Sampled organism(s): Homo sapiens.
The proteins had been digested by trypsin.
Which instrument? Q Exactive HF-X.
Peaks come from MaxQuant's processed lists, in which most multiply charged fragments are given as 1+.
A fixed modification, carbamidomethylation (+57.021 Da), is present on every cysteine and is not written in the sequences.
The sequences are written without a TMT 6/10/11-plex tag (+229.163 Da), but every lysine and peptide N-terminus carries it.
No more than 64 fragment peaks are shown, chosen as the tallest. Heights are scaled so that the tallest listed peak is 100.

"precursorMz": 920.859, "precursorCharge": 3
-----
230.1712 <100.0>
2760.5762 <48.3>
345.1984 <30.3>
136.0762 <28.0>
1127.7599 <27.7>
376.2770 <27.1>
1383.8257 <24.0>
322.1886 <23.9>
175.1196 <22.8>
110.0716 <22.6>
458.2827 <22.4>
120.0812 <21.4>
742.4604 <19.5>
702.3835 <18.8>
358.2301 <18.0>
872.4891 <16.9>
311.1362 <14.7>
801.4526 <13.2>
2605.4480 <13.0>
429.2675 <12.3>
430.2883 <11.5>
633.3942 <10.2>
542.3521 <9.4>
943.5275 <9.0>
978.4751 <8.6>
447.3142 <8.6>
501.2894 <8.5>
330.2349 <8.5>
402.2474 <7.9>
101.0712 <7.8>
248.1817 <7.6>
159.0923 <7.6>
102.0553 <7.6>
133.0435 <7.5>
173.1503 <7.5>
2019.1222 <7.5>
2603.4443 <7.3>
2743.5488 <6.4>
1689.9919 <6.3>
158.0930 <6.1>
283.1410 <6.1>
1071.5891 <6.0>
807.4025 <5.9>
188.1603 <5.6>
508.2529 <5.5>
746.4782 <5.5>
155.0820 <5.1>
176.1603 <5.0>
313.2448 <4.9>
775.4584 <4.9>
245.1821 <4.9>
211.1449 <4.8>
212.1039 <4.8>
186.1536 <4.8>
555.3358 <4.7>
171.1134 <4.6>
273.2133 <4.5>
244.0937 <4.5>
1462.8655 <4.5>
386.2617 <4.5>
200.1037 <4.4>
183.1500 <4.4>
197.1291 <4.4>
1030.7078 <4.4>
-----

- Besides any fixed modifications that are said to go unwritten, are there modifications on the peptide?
  No modification to report.

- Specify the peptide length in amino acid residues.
  Number of residues: 21.

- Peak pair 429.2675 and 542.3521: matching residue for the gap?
  Spacing 113.0846 -> leucine or isoleucine (L/I), residue mass 113.0841.

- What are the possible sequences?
  - QALCVAAQLNFTKDQLVGLGR, confident, 99%

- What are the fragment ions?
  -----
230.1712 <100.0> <whole tag>
2760.5762 <48.3> <p>
345.1984 <30.3> <?>
136.0762 <28.0> <?>
1127.7599 <27.7> <?>
376.2770 <27.1> <?>
1383.8257 <24.0> <?>
322.1886 <23.9> <?>
175.1196 <22.8> <y1>
110.0716 <22.6> <?>
458.2827 <22.4> <?>
120.0812 <21.4> <immonium F>
742.4604 <19.5> <y7>
702.3835 <18.8> <b4>
358.2301 <18.0> <b1>
872.4891 <16.9> <b6>
311.1362 <14.7> <?>
801.4526 <13.2> <b5>
2605.4480 <13.0> <?>
429.2675 <12.3> <b2>
430.2883 <11.5> <?>
633.3942 <10.2> <?>
542.3521 <9.4> <b3>
943.5275 <9.0> <b7>
978.4751 <8.6> <?>
447.3142 <8.6> <?>
501.2894 <8.5> <?>
330.2349 <8.5> <a1>
402.2474 <7.9> <y4>
101.0712 <7.8> <immonium Q>
248.1817 <7.6> <?>
159.0923 <7.6> <?>
102.0553 <7.6> <?>
133.0435 <7.5> <immonium C(cam)>
173.1503 <7.5> <?>
2019.1222 <7.5> <b14>
2603.4443 <7.3> <?>
2743.5488 <6.4> <?>
1689.9919 <6.3> <y13>
158.0930 <6.1> <y1-NH3>
283.1410 <6.1> <?>
1071.5891 <6.0> <b8>
807.4025 <5.9> <?>
188.1603 <5.6> <?>
508.2529 <5.5> <?>
746.4782 <5.5> <?>
155.0820 <5.1> <?>
176.1603 <5.0> <?>
313.2448 <4.9> <?>
775.4584 <4.9> <?>
245.1821 <4.9> <?>
211.1449 <4.8> <?>
212.1039 <4.8> <?>
186.1536 <4.8> <?>
555.3358 <4.7> <?>
171.1134 <4.6> <?>
273.2133 <4.5> <?>
244.0937 <4.5> <?>
1462.8655 <4.5> <y11>
386.2617 <4.5> <?>
200.1037 <4.4> <?>
183.1500 <4.4> <?>
197.1291 <4.4> <?>
1030.7078 <4.4> <?>
-----

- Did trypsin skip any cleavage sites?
  Missed sites: 1, after K13.

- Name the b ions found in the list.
  b1, b2, b3, b4, b5, b6, b7, b8 and b14.